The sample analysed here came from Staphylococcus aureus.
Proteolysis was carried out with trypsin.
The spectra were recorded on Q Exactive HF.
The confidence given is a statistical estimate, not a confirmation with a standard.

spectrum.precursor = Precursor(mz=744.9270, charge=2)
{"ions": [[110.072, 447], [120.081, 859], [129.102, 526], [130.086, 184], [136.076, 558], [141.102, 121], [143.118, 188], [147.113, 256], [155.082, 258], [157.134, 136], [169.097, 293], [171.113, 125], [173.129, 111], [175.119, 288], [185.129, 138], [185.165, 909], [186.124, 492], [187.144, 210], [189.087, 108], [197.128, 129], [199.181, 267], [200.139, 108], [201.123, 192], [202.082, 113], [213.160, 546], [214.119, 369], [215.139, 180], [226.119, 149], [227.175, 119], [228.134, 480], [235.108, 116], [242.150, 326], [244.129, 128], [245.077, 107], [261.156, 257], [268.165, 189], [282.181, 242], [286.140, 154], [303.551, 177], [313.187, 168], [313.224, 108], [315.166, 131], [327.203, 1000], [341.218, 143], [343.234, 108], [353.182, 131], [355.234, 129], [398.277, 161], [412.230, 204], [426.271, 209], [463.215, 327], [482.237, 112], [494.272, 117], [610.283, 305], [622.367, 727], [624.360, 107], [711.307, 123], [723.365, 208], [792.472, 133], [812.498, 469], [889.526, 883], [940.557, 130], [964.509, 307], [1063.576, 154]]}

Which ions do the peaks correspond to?
147.11 [y(1)] | 261.16 [y(2)] | 463.22 [y(4)] | 610.28 [y(5)] | 723.37 [y(6)] | 964.51 [y(9)] | 1063.58 [y(10)] | 213.16 [b(2)] | 327.20 [b(3)] | 426.27 [b(4)] | 129.10 [y(1)-H2O] | 130.09 [y(1)-NH3] | 244.13 [y(2)-NH3] | 185.17 [a(2)] | 398.28 [a(4)] | 228.13 [VGA internal] | 242.15 [GAI internal] | 313.19 [NVV internal] | 341.22 [VGAI internal] | 355.23 [GAII internal] | 120.08 [Imm-F]

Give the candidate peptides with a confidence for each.
VINVVGAIIFSDNK
Assignment confidence: 0.99
Also possible: none

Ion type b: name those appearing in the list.
b2, b3 and b4.